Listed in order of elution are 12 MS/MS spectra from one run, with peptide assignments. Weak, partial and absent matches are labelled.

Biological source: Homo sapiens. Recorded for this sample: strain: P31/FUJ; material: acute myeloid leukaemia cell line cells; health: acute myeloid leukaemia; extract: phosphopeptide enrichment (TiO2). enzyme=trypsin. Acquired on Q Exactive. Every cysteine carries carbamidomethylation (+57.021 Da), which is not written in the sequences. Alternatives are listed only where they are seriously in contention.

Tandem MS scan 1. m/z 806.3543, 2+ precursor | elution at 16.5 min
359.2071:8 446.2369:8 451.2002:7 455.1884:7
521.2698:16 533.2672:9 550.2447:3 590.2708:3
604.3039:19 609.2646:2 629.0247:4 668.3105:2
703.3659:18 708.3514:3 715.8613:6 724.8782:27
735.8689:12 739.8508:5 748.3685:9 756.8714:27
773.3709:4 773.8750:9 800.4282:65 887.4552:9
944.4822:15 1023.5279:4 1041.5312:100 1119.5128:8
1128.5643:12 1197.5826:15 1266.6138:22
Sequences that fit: {"AASSS[Phospho]SPGSPVASSPSR": "50%", "AAS[Phospho]SSSPGSPVASSPSR": "20%", "AASS[Phospho]SSPGSPVASSPSR": "15%", "AASSSS[Phospho]PGSPVASSPSR": "10%"}
Too few site-determining ions to place the modification firmly.
Assigned peaks, taking the likeliest candidate: 359.2071 y3, 446.2369 y4, 521.2698 y11^2+, 533.2672 y5, 604.3039 y6, 703.3659 y7, 800.4282 y8, 887.4552 y9, 944.4822 y10, 1023.5279 y11-H2O, 1041.5312 y11, 1128.5643 y12, 1197.5826 y13-H3PO4

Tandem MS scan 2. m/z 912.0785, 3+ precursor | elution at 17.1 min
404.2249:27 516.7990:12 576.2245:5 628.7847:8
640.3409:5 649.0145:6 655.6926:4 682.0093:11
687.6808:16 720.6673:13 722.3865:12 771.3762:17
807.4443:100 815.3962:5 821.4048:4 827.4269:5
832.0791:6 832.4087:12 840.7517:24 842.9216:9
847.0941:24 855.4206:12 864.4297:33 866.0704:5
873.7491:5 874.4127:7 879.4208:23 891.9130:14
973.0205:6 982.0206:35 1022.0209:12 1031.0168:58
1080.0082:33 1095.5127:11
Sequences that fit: {"GSTTNDPPKQS[Phospho]PGSTS[Phospho]PKPPHTLSR": "40%", "GSTTNDPPKQS[Phospho]PGS[Phospho]TSPKPPHTLSR": "10%", "GSTTNDPPKQS[Phospho]PGST[Phospho]SPKPPHTLSR": "5%", "something unlisted": "45%"}
Too few site-determining ions to place the modification firmly.
Assigned peaks, taking the likeliest candidate: 404.2249 y7^2+, 516.7990 y9^2+, 576.2245 b6, 722.3865 y14-H3PO4^2+, 771.3762 y14^2+, 807.4443 y7, 879.4208 parent-H3PO4^3+, 1031.0168 y19-H3PO4^2+, 1080.0082 y19^2+, 1095.5127 b11-H3PO4

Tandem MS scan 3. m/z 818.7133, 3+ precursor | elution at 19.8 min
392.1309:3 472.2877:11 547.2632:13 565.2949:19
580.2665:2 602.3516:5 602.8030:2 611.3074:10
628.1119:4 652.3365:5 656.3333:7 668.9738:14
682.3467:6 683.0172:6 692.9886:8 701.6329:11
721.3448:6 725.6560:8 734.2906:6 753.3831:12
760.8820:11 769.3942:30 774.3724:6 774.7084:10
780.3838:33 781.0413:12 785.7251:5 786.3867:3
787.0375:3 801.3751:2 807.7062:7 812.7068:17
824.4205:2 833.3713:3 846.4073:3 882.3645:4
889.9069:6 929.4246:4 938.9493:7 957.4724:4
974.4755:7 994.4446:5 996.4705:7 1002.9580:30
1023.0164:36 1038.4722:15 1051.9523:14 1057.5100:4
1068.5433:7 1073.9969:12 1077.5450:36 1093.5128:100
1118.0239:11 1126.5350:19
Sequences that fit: {"QNS[Phospho]PAGNKENIKPNETSPSFSK": "90%"}
Mods: phosphorylation on S3
Formula: C100H161N30O40P
Bonds covered: 8 of 21
Assigned peaks: 547.2632 y10^2+, 565.2949 y5, 602.8030 y11-NH3^2+, 611.3074 y11^2+, 652.3365 y6, 682.3467 y19^3+, 753.3831 y7, 780.3838 y14-H2O^2+, 812.7068 parent-H2O^3+, 974.4755 y18^2+, 996.4705 y9, 1023.0164 y19^2+, 1057.5100 y20-H3PO4^2+, 1093.5128 y10

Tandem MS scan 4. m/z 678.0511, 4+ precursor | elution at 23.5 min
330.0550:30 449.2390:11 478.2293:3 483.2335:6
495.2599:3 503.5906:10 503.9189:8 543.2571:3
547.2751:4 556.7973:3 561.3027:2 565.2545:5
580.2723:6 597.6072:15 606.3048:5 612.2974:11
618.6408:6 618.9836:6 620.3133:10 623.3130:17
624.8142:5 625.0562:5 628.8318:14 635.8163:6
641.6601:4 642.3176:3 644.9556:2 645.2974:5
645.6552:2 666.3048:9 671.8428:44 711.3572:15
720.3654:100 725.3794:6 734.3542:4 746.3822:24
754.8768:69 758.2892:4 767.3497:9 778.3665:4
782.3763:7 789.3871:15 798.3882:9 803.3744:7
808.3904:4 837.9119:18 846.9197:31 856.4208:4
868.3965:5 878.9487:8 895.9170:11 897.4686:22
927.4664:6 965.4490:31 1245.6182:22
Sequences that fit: {"HSSS[Phospho]PLS[Phospho]PGGPTHLTKPTTTSSSER": "40%", "HS[Phospho]SSPLS[Phospho]PGGPTHLTKPTTTSSSER": "20%", "HS[Phospho]SS[Phospho]PLSPGGPTHLTKPTTTSSSER": "10%", "HSS[Phospho]SPLS[Phospho]PGGPTHLTKPTTTSSSER": "10%", "something unlisted": "20%"}
Too few site-determining ions to place the modification firmly.
Assigned peaks, taking the likeliest candidate: 547.2751 y10^2+, 565.2545 y5, 618.6408 y18^3+, 666.3048 y6, 758.2892 b7-H3PO4, 767.3497 y7, 868.3965 y8, 878.9487 y17^2+, 927.4664 y18^2+, 965.4490 y9

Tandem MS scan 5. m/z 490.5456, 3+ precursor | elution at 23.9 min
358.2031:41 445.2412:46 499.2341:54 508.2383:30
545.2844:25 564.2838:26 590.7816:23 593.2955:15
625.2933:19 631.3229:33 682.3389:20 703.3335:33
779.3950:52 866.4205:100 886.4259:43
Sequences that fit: {"SS[Phospho]SLEGFHNHFK": "30%", "S[Phospho]SSLEGFHNHFK": "30%", "SSS[Phospho]LEGFHNHFK": "25%"}
Too few site-determining ions to place the modification firmly.
Assigned peaks, taking the likeliest candidate: 499.2341 y8-H2O^2+, 508.2383 y8^2+, 545.2844 y4, 682.3389 y5, 886.4259 y7

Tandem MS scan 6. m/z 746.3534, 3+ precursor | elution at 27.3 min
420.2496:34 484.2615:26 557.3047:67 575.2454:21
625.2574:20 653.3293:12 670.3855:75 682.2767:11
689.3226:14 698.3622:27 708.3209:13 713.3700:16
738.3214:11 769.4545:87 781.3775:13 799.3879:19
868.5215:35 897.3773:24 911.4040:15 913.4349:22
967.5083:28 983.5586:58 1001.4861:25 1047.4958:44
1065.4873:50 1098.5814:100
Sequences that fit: {"KTS[Phospho]LDGSQNQDDVVLHVSSK": "55%", "KT[Phospho]SLDGSQNQDDVVLHVSSK": "40%"}
Too few site-determining ions to place the modification firmly.
Assigned peaks, taking the likeliest candidate: 420.2496 y4, 557.3047 y5, 625.2574 b5, 670.3855 y6, 682.2767 b6, 769.4545 y7, 799.3879 b8-H3PO4, 868.5215 y8, 897.3773 b8, 913.4349 b9-H3PO4, 983.5586 y9, 1098.5814 y10

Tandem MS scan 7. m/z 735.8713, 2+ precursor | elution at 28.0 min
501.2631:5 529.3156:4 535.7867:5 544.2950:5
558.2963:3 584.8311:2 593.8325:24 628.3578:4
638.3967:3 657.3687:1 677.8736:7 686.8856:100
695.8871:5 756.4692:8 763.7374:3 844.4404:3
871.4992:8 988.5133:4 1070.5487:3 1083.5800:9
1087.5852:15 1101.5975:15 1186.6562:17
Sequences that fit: {"SVVS[Phospho]FDKVKEPR": "99%"}
Mods: phosphorylation on S4
Formula: C62H104N17O22P
Bonds covered: 4 of 11
Assigned peaks: 529.3156 y4, 544.2950 y9-H3PO4^2+, 593.8325 y10-H3PO4^2+, 686.8856 parent-H3PO4^2+, 756.4692 y6, 844.4404 b8-H3PO4, 871.4992 y7, 1070.5487 b9, 1087.5852 y9-H3PO4, 1101.5975 b10-H3PO4, 1186.6562 y10-H3PO4

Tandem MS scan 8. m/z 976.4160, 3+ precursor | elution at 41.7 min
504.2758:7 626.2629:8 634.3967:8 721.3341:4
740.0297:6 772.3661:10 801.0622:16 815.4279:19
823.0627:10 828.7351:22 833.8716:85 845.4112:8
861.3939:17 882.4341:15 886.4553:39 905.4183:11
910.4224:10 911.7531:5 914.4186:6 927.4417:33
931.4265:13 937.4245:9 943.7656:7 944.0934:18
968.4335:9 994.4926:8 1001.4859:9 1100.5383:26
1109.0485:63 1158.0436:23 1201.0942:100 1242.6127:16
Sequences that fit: {"SCT[Phospho]PSPDQISHRAS[Phospho]LEDAPVDDLTR": "30%", "S[Phospho]CTPSPDQISHRAS[Phospho]LEDAPVDDLTR": "25%", "S[Phospho]CTPSPDQIS[Phospho]HRASLEDAPVDDLTR": "15%", "SCT[Phospho]PSPDQIS[Phospho]HRASLEDAPVDDLTR": "15%", "something unlisted": "15%"}
Too few site-determining ions to place the modification firmly.
Assigned peaks, taking the likeliest candidate: 504.2758 y4, 815.4279 y7, 882.4341 y16-H3PO4^2+, 886.4553 y8, 931.4265 y16^2+, 943.7656 parent-H3PO4^3+, 944.0934 parent-H3PO4^3+ M+1, 1001.4859 y9, 1109.0485 y20-H3PO4^2+, 1158.0436 y20^2+, 1201.0942 y22-H3PO4^2+

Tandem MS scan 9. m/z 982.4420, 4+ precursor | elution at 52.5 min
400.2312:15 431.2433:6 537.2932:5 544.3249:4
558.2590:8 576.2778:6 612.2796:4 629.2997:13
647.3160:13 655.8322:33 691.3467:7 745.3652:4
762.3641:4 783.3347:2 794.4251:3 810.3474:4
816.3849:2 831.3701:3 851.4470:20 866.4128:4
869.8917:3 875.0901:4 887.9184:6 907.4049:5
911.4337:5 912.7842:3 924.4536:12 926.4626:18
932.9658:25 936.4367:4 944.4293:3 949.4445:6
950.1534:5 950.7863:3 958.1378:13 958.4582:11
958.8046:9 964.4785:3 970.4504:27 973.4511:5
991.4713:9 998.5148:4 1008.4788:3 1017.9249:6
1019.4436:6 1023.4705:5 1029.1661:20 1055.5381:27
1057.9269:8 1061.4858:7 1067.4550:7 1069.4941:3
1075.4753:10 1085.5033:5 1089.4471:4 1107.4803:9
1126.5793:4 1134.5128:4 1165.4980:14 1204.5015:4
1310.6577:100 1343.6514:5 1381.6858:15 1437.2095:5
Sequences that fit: {"AAFGTQAPDPGS[Phospho]TES[Phospho]LQEKPMEIAPSAGFGGSLHPGAR": "40%", "AAFGTQAPDPGST[Phospho]ES[Phospho]LQEKPMEIAPSAGFGGSLHPGAR": "25%", "AAFGTQAPDPGS[Phospho]T[Phospho]ESLQEKPMEIAPSAGFGGSLHPGAR": "20%"}
Too few site-determining ions to place the modification firmly.
Assigned peaks, taking the likeliest candidate: 400.2312 y4, 537.2932 y5, 558.2590 b6-H2O, 576.2778 b6, 629.2997 b7-H2O, 647.3160 b7, 655.8322 y14^2+, 691.3467 y15^2+, 794.4251 y8, 851.4470 y9, 926.4626 y19^2+, 998.5148 y10, 1023.4705 y29^3+, 1055.5381 y11, 1126.5793 y12, 1310.6577 y14, 1381.6858 y15

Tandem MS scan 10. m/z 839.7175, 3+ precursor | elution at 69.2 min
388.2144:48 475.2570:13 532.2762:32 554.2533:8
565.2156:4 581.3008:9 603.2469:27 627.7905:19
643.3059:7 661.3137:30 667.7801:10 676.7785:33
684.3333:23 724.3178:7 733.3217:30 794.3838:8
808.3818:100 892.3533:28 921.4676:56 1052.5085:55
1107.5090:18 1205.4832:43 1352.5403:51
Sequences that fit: {"SGS[Phospho]PRPTEPTDFLMLFEGSPSGK": "80%", "S[Phospho]GSPRPTEPTDFLMLFEGSPSGK": "10%"}
Too few site-determining ions to place the modification firmly.
Assigned peaks, taking the likeliest candidate: 388.2144 y4, 475.2570 y5, 532.2762 y6, 554.2533 b11-H3PO4^2+, 565.2156 b5, 581.3008 int. PRPTE, 603.2469 b11^2+, 627.7905 b12-H3PO4^2+, 643.3059 y7-H2O, 661.3137 y7, 667.7801 b12-H2O^2+, 676.7785 b12^2+, 684.3333 b13-H3PO4^2+, 724.3178 b13-H2O^2+, 733.3217 b13^2+, 794.3838 b8-H3PO4, 808.3818 y8, 892.3533 b8, 921.4676 y9, 1052.5085 y10, 1107.5090 b11-H3PO4, 1205.4832 b11, 1352.5403 b12

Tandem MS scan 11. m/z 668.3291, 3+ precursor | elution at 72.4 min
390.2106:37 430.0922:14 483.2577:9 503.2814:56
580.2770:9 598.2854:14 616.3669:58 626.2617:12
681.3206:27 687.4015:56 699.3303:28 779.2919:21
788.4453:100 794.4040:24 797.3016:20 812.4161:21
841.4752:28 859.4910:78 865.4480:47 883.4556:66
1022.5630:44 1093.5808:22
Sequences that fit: {"T[Phospho]ISAQDTLAYATALLNEK": "60%", "TIS[Phospho]AQDTLAYATALLNEK": "35%"}
Too few site-determining ions to place the modification firmly.
Assigned peaks, taking the likeliest candidate: 483.2577 b5-H3PO4, 503.2814 y4, 598.2854 b6-H3PO4, 616.3669 y5, 687.4015 y6, 699.3303 b7-H3PO4, 779.2919 b7-H2O, 788.4453 y7, 797.3016 b7, 812.4161 b8-H3PO4, 841.4752 y8-H2O, 859.4910 y8, 883.4556 b9-H3PO4, 1022.5630 y9, 1093.5808 y10

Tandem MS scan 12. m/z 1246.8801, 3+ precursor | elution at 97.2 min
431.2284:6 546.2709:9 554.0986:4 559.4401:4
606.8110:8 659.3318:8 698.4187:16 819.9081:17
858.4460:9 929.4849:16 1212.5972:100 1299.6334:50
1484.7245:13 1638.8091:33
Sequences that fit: {"[Acetyl]-AAVFDLDLETEEGS[Phospho]EGEGEPELSPADACPLAELR": "35%", "[Acetyl]-AAVFDLDLET[Phospho]EEGSEGEGEPELSPADACPLAELR": "25%", "something unlisted": "40%"}
Too few site-determining ions to place the modification firmly.
Assigned peaks, taking the likeliest candidate: 431.2284 b4, 606.8110 y11^2+, 659.3318 b6, 698.4187 y6, 819.9081 y15^2+, 858.4460 y7, 929.4849 y8, 1212.5972 y11, 1299.6334 y12, 1638.8091 y15